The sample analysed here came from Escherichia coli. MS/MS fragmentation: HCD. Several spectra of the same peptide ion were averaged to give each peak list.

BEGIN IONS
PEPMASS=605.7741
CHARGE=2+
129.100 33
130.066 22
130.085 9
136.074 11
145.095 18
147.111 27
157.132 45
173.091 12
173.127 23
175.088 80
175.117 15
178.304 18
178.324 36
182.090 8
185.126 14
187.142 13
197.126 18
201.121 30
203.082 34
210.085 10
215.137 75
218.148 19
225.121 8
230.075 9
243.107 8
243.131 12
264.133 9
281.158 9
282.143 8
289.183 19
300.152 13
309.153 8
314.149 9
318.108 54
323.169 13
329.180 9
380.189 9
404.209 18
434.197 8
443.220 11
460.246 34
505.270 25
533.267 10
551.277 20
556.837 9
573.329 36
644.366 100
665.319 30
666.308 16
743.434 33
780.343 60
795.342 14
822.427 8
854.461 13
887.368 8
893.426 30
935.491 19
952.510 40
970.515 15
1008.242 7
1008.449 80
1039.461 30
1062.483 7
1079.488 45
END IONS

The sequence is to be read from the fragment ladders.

Precursor at m/z 605.7741 and 2+, hence neutral mass 1209.534 Da.

From the C-terminus, the y series, with water plus one proton (19.018) as its origin:
y1 147.111: +128.093 = K
y2 218.148: +71.037 = A
y3 289.183: +71.035 = A
y4 404.209: +115.026 = D
y5 551.277: +147.068 = F
y6 665.319: +114.042 = N
y7 780.343: +115.024 = D
y8 893.426: +113.083 = L/I
y9 1008.449: +115.023 = D
y10 1079.488: +71.039 = A
Final y -> MH+: 131.05 = M

b series, N-terminal end first, starting from the mass of a proton (1.007):
b2 203.082: +202.075 = a gap consistent with A + M, or C + V, or D + S
b3 318.108: +115.026 = D

The assignment is MADLDNFDAAK, and calculation gives its mass as 1209.534 Da. The mass differences alone cannot distinguish L from I.

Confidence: high
Matched peaks: [(129.100, "y1-H2O"), (130.085, "y1-NH3"), (147.111, "y1"), (175.088, "a2"), (201.121, "y2-NH3"), (203.082, "b2"), (218.148, "y2"), (289.183, "y3"), (300.152, "internal-ADL"), (318.108, "b3"), (404.209, "y4"), (533.267, "y5-H2O"), (551.277, "y5"), (665.319, "y6"), (780.343, "y7"), (893.426, "y8"), (1008.449, "y9"), (1079.488, "y10")]